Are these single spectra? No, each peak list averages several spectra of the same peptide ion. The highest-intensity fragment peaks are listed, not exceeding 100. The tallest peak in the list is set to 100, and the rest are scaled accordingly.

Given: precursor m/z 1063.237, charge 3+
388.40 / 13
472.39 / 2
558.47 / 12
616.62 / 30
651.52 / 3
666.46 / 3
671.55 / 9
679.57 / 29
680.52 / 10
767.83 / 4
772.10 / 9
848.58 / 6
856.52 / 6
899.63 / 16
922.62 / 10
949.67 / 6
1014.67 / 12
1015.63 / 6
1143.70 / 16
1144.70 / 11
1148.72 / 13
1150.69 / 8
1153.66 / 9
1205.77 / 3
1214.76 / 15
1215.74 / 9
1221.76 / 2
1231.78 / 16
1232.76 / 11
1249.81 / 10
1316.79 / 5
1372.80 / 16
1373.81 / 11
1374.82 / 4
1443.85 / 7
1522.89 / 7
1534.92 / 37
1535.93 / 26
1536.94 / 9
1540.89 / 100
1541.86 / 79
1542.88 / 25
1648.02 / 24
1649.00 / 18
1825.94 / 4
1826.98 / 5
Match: RLPVVNPATEATIGDIPAGTAEDVEIAVAAAR [0.90]
Modifications: none
Formula: C138H231N39O47
Calculated mass: 3186.6885 Da
Order not shown by the fragments: R1-N6, P7-A11, G14-D15, G19-T20, V24-E25, A27-V28, A29-R32
Ion assignments:
y4 388.40
y6 558.47
y7 671.55
y9 899.63
y10 1014.67
y11 1143.70
y12 1214.76
y14 1372.80
y15 1443.85
y16 1540.89
y19 1825.94
b6 679.57
b11 1148.72
b12 1249.81
b15 1534.92
b16 1648.02
y16-H2O 1522.89
b12-H2O 1231.78
b12-H2O²⁺ 616.62
a6 651.52
a12 1221.76
b6 isotope 680.52
y10 isotope 1015.63
y11 isotope 1144.70
y12 isotope 1215.74
y14 isotope 1373.81
b15 isotope 1535.93
y16 isotope 1541.86
b16 isotope 1649.00
y19 isotope 1826.98

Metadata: Organism(s): Zea mays. Tandem mass spectra were obtained by HCD. Expect fragment mass errors of up to 0.5 m/z.